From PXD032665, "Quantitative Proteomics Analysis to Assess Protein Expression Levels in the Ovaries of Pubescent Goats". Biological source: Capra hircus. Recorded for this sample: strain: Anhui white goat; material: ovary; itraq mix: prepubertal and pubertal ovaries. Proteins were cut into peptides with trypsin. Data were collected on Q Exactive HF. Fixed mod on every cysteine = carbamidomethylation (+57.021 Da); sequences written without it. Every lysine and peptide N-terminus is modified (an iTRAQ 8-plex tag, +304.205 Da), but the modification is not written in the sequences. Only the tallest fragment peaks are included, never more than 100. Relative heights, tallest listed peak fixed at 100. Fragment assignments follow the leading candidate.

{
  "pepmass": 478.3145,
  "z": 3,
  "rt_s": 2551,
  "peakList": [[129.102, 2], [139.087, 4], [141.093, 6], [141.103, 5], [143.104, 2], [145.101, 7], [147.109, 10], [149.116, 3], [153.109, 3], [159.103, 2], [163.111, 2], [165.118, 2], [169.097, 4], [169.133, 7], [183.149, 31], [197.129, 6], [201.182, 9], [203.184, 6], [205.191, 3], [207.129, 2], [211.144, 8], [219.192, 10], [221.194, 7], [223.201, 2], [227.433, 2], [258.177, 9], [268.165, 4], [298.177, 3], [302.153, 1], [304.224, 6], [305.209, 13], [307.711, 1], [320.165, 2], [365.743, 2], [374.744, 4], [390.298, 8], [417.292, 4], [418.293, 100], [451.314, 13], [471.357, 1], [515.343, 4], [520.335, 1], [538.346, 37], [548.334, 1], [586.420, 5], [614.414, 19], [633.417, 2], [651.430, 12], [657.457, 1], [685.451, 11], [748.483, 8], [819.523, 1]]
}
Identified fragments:
mz,ion
141.103,internal-AP-28
169.097,internal-AP
169.133,internal-PV-28
183.149,internal-PL-28
197.129,internal-PV
211.144,internal-PL
268.165,internal-PVA
305.209,intact tag
365.743,y4-18^2+
374.744,y4^2+
390.298,a1
418.293,b1
451.314,y1
515.343,b2
520.335,y2-18
538.346,y2
586.420,a3
614.414,b3
633.417,y3-18
651.430,y3
657.457,a4
685.451,b4
748.483,y4
819.523,y5
Candidate sequences:
#1 LPVAPLSK (0.99)
Modified residues: only the fixed ones
Explained intensity: 73%
Backbone bonds with an ion: 7 of 7
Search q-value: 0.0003
Observed mass: 1431.922 Da
Residues the ladder does not order: none